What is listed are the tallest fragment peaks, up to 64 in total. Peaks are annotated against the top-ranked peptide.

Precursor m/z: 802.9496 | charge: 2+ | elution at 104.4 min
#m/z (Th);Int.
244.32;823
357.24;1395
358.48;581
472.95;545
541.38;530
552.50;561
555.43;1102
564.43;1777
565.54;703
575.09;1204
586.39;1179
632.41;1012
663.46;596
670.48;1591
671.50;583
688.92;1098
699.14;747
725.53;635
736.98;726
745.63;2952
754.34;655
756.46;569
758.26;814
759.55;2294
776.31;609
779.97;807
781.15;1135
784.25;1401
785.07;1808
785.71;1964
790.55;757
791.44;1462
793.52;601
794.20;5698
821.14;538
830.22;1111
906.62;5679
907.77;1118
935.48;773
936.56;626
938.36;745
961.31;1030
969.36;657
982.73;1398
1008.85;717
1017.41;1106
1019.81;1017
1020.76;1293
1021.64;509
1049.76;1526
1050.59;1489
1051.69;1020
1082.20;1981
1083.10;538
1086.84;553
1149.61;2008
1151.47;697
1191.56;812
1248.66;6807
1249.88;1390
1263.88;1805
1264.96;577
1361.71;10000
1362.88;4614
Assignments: [(244.32, "y2"), (357.24, "y3"), (555.43, "y5"), (575.09, "y10++"), (586.39, "b5"), (632.41, "y11++"), (670.48, "y6"), (688.92, "y12++"), (745.63, "y13++"), (790.55, "y7-NH3"), (794.20, "p-H2O++"), (906.62, "y8"), (907.77, "y8 13C"), (935.48, "b8"), (1019.81, "y9"), (1050.59, "b9"), (1051.69, "b9 13C"), (1149.61, "b10"), (1248.66, "b11"), (1263.88, "y11"), (1264.96, "y11 13C"), (1361.71, "b12"), (1362.88, "b12 13C")]
Suggested sequence: DLIDEIVHDVVLPK
Assignment confidence: near certain
Modified residues: none; Calculated mass: 1603.8821 Da; Precursor mass error: +1.6 ppm; From protein: Translation initiation factor eIF2 assembly protein (CDC123, Q05791); Residues: 230-243; Measured neutral mass: 1603.885 Da; Residues whose order the peaks leave open: V7-H8, P13-K14

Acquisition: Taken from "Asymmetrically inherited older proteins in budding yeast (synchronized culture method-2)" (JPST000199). Sample: Saccharomyces cerevisiae. The sample: run type: fraction series; material: daughter cells; time: one synchronized cell cycle from virgin G1 cells; fraction: 2. Proteins were subjected to digestion with trypsin. What were the spectra measured on? LTQ Orbitrap. Fragment m/z values are accurate only to about 0.5.